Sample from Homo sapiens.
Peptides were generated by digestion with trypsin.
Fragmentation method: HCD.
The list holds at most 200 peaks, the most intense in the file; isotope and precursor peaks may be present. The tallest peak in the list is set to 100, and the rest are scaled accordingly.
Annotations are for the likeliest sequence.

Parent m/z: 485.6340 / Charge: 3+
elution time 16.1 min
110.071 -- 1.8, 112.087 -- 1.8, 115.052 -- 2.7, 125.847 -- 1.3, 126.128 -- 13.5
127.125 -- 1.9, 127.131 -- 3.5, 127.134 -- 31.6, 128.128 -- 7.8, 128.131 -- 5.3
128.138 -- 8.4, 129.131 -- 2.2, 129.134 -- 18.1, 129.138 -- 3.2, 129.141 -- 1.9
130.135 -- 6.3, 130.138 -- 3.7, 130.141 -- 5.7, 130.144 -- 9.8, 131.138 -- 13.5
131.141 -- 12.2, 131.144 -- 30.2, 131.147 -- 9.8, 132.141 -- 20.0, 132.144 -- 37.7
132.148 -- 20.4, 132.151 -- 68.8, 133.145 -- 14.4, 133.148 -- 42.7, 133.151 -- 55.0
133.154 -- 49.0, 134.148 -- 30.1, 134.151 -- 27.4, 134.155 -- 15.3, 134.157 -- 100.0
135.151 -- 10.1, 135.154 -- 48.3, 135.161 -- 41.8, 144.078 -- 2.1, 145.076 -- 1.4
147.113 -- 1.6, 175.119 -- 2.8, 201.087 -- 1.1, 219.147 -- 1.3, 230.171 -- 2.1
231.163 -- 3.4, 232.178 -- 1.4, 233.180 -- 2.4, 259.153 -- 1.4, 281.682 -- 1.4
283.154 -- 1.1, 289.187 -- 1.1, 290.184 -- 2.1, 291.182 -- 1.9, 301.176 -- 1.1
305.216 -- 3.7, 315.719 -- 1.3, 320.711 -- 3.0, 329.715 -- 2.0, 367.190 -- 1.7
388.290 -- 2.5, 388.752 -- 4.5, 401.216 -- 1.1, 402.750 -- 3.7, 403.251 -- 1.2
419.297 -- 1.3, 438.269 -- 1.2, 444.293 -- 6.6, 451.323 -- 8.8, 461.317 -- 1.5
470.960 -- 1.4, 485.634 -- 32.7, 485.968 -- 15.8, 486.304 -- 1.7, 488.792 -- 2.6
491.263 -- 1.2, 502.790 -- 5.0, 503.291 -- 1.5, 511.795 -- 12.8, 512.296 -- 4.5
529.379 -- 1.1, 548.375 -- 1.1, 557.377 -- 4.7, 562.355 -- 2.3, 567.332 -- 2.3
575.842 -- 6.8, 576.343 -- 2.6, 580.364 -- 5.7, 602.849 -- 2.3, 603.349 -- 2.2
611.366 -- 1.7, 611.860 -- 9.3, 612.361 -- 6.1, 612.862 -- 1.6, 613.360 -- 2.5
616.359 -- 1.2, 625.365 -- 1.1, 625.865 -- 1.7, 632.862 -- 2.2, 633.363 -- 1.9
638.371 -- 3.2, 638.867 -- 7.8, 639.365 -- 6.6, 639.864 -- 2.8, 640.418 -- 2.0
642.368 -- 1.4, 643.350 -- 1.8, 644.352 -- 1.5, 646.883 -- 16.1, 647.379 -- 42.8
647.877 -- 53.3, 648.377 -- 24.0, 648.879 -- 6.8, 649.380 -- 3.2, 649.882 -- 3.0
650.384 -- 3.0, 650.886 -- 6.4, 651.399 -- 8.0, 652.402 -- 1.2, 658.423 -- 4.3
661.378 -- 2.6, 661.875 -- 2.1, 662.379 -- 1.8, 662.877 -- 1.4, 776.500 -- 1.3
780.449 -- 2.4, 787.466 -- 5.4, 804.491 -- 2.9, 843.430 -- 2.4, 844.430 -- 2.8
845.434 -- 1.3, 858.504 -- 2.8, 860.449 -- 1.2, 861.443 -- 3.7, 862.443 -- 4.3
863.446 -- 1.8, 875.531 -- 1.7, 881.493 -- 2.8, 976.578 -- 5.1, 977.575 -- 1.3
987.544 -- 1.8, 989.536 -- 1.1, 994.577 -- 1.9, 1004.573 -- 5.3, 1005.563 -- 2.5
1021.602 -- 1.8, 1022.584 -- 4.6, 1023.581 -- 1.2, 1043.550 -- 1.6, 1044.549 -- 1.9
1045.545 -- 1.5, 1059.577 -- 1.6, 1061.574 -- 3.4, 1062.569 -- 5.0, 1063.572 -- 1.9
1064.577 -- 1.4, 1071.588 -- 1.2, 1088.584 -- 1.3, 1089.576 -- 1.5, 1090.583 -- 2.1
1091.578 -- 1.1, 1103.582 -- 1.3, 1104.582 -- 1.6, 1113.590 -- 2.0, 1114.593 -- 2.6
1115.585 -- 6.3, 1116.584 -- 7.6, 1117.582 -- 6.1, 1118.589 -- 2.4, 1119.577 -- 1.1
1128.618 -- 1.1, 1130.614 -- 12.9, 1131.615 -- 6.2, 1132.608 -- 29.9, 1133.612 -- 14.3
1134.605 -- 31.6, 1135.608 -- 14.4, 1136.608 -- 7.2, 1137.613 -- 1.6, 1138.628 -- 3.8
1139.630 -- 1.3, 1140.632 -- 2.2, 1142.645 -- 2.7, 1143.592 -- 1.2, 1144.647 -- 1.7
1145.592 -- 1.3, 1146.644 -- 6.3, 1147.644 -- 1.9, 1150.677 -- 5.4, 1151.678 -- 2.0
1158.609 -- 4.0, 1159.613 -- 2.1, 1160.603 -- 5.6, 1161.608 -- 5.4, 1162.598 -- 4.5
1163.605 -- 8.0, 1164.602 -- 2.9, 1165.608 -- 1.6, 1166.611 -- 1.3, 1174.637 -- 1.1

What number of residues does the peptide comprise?
Residues: 7.

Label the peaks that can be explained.
m/z 134.157: reporter
m/z 132.151: reporter
m/z 133.151: reporter
m/z 133.154: reporter
m/z 135.154: reporter
m/z 133.148: reporter
m/z 135.161: reporter
m/z 132.144: reporter
m/z 485.634: prec^3
m/z 127.134: reporter
m/z 131.144: reporter
m/z 134.148: reporter
m/z 134.151: reporter
m/z 132.148: reporter
m/z 132.141: reporter
m/z 129.134: reporter
m/z 485.968: prec^3 isotope
m/z 134.155: reporter
m/z 133.145: reporter
m/z 126.128: reporter
m/z 131.138: reporter
m/z 131.141: reporter
m/z 135.151: reporter
m/z 130.144: reporter
m/z 131.147: reporter
m/z 451.323: y1
m/z 128.138: reporter
m/z 651.399: y3
m/z 128.128: reporter
m/z 130.135: reporter
m/z 580.364: y2
m/z 130.141: reporter
m/z 787.466: b4-NH3
m/z 128.131: reporter
m/z 1004.573: b6
m/z 976.578: a6
m/z 502.790: b6^2
m/z 557.377: b2-NH3
m/z 658.423: b3-NH3
m/z 402.750: b4^2
m/z 305.216: whole tag
m/z 130.138: reporter
m/z 127.131: reporter
m/z 231.163: b1^2
m/z 129.138: reporter
m/z 804.491: b4
m/z 858.504: b5-NH3
m/z 881.493: y5
m/z 488.792: y6-H2O^2
m/z 780.449: y4
m/z 562.355: y2-H2O
m/z 129.131: reporter
m/z 329.715: b3-NH3^2
m/z 994.577: y6
m/z 129.141: reporter
m/z 127.125: reporter
m/z 987.544: b6-NH3
m/z 112.087: imm R-NH3
m/z 486.304: prec^3 2nd isotope
m/z 875.531: b5
m/z 461.317: b1
m/z 503.291: b6^2 isotope
m/z 281.682: y2-H2O^2
m/z 977.575: a6 isotope
m/z 776.500: a4
m/z 438.269: b5^2
m/z 403.251: b4^2 isotope
m/z 652.402: y3 isotope

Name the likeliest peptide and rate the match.
#1 (tmtpro)-RITEAEK(tmtpro) (confidence 99%)

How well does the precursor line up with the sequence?
Calculated m/z 485.6323 implies an error of +3.6 ppm.

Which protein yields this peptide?
Ezrin (EZR, P15311), residues 517 to 523.

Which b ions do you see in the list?
b1, b4, b5 and b6.